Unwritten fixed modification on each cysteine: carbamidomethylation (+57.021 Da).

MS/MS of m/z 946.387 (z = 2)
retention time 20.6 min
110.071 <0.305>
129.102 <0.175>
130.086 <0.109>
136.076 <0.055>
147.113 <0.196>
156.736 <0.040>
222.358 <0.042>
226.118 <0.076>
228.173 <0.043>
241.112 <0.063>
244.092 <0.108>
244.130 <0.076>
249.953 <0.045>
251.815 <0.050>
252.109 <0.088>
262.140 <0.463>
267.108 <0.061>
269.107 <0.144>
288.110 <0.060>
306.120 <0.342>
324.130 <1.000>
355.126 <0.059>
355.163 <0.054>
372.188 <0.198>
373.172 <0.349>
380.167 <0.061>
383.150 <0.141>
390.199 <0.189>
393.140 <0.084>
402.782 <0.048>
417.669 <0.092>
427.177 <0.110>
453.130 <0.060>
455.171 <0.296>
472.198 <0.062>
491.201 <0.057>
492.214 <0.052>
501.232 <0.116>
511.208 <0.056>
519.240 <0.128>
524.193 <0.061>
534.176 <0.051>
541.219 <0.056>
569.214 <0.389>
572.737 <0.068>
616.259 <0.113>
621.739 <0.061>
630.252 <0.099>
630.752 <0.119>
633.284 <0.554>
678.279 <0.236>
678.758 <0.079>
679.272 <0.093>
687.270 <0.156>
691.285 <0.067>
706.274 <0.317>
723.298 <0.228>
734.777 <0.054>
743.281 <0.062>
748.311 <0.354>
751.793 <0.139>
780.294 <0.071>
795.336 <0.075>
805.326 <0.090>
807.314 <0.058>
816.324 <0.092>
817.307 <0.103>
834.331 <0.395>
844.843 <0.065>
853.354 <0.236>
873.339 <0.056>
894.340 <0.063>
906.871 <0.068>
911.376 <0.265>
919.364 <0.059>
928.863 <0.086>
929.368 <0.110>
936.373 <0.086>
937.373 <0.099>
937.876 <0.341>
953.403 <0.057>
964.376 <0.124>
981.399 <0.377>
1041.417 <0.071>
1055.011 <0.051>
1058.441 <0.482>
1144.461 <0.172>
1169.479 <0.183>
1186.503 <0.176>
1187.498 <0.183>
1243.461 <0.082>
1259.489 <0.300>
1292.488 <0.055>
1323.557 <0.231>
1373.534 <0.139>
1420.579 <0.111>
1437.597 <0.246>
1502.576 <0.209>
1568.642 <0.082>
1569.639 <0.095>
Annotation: y1 +K (147.113) | y2 +D (262.140) | y3 +Q (390.199) | y4 +E (519.240) | y5 +N (633.284) | y6 +D (748.311) | y7 +Y (911.376) | y8 +F (1058.441) | y9 +Q (1186.503) | y10 +H (1323.557) | y11 +N (1437.597) | y12 +M (1568.642) | y13++ +H (853.354) | b3 +GEH (324.130) | b4 +M (455.171) | b5 +N (569.214) | b6 +H (706.274) | b7 +Q (834.331) | b7++ (417.669) | b8 +F (981.399) | b8++ (491.201) | b9 +Y (1144.461) | b9++ (572.737) | b10 +D (1259.489) | b10++ (630.252) | b11 +N (1373.534) | b11++ (687.270) | b12 +E (1502.576) | b12++ (751.793) | b14++ +QD (873.339) | y1-H2O (129.102) | y1-NH3 (130.086) | y2-H2O (244.130) | y3-H2O (372.188) | y3-NH3 (373.172) | y4-H2O (501.232) | y5-NH3 (616.259) | y7-NH3 (894.340) | y8-NH3 (1041.417) | y9-NH3 (1169.479) | y11-NH3 (1420.579) | y13-NH3++ (844.843) | b3-H2O (306.120) | b7-H2O (816.324) | b7-NH3 (817.307) | b8-NH3 (964.376) | b10-NH3++ (621.739) | b11-NH3++ (678.758) | b12-NH3++ (743.281) | b13-NH3++ (807.314) | a4 (427.177) | a5 (541.219) | a6 (678.279) | a8 (953.403) | prec-H2O++ (937.373) | prec-NH3++ (937.876) | internal HM-CO (241.112) | internal NE (244.092) | internal NH (252.109) | internal EH (267.108) | internal HM (269.107) | internal NHQ (380.167) | internal HMN (383.150) | internal YDN (393.140) | internal MNHQ (511.208) | imm H (110.071) | imm Y (136.076) | b10++ M+1 (630.752) | y9 M+1 (1187.498) | y12 M+1 (1569.639)
ID: GEHMNHQFYDNEQDK (0.99)
Formula: C79H110N24O29S | Bonds covered: 13 of 14 | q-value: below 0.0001 | Measured neutral mass: 1890.759 Da

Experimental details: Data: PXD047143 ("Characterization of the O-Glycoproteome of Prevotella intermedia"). The material is from Prevotella intermedia ATCC 25611 = DSM 20706. Conditions of this sample: strain: ATCC 25611. The enzyme used for digestion was trypsin. The spectra were recorded on Orbitrap Fusion Lumos.